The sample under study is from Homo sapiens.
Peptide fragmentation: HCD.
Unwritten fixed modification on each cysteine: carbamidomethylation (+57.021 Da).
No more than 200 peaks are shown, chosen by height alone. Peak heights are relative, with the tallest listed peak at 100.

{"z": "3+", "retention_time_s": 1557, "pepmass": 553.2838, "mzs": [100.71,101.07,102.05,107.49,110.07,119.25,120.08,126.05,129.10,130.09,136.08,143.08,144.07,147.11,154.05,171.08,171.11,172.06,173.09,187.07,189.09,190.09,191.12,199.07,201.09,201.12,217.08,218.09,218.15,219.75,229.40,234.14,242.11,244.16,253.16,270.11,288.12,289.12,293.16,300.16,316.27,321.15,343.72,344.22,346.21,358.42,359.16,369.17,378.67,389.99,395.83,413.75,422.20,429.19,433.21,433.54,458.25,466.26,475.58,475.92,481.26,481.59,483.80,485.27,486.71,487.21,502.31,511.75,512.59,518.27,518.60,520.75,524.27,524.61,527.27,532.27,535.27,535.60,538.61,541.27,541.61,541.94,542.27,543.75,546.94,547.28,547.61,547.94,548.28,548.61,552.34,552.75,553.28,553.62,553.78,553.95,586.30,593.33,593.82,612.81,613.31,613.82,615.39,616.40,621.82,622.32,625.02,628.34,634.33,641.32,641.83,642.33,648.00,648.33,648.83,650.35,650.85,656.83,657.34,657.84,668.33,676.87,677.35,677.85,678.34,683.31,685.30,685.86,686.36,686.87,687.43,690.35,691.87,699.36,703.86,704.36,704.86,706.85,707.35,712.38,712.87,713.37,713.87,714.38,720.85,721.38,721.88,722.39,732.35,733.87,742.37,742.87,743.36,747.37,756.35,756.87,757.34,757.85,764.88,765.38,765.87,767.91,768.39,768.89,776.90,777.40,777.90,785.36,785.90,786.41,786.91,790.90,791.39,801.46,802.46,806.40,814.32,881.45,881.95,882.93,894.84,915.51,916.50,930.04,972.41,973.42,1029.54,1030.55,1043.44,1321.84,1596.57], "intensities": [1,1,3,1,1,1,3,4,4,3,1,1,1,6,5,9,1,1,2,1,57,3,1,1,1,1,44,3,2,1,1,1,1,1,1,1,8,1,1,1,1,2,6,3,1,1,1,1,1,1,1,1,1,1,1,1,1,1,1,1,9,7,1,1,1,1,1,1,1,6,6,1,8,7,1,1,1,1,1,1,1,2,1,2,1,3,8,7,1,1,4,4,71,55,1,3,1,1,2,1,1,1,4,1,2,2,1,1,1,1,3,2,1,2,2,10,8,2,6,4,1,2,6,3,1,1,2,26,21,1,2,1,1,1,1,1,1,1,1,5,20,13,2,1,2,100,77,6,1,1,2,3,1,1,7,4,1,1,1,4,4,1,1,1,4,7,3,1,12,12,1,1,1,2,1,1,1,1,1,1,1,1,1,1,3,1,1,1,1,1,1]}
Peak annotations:
- Imm-Q, 101.07
- Imm-E, 102.05
- y1-H2O, 129.10
- y1-NH3, 130.09
- int AA, 143.08
- y1, 147.11
- int EA-CO, 173.09
- int DA, 187.07
- a2, 189.09
- a2 isotope, 190.09
- b2-H2O, 199.07
- int EA, 201.09
- y2-NH3, 201.12
- b2, 217.08
- b2 isotope, 218.09
- y2, 218.15
- b3-H2O, 270.11
- b3, 288.12
- b3 isotope, 289.12
- int DAL, 300.16
- y6++, 343.72
- y6++ isotope, 344.22
- y3, 346.21
- b4, 359.16
- b8++, 429.19
- y8++, 458.25
- y13+++, 481.26
- y13+++ isotope, 481.59
- b9++, 486.71
- b9++ isotope, 487.21
- y4, 502.31
- y14+++, 524.27
- y14+++ isotope, 524.61
- p-H2O+++, 547.28
- p-NH3+++, 547.61
- p-NH3+++ isotope, 547.94
- p-NH3+++ 2nd isotope, 548.28
- p-NH3+++ 3rd isotope, 548.61
- p+++, 553.28
- p+++ isotope, 553.62
- p+++ 2nd isotope, 553.95
- y10++, 593.33
- y10++ isotope, 593.82
- y5, 615.39
- y5 isotope, 616.40
- y11-NH3++, 641.83
- y11-NH3++ isotope, 642.33
- y11++, 650.35
- y11++ isotope, 650.85
- b12++, 656.83
- y12-NH3++, 677.35
- y12-NH3++ isotope, 677.85
- y12++, 685.86
- y13-H2O++, 712.38
- y13-NH3++, 712.87
- y13-NH3++ isotope, 713.37
- y13-NH3++ 2nd isotope, 713.87
- b13++, 720.85
- y13++, 721.38
- y13++ isotope, 721.88
- y13++ 2nd isotope, 722.39
- y14-H2O++, 776.90
- y14-NH3++, 777.40
- y14-NH3++ isotope, 777.90
- y14++, 785.90
- y14++ isotope, 786.41
- y14++ 2nd isotope, 786.91
- y7, 801.46
- y7 isotope, 802.46
- b9, 972.41
- b9 isotope, 973.42
- y9, 1029.54
- y9 isotope, 1030.55
- b10, 1043.44
Putative peptide: SEAANRNNDALRQAK 0.99
PTMs: none | Monoisotopic mass: 1656.8292 Da | Precursor error: +0.2 ppm | Matched intensity: 79% | Bond coverage: 14 of 14 | Species: Homo sapiens | Precursor neutral mass: 1656.830 Da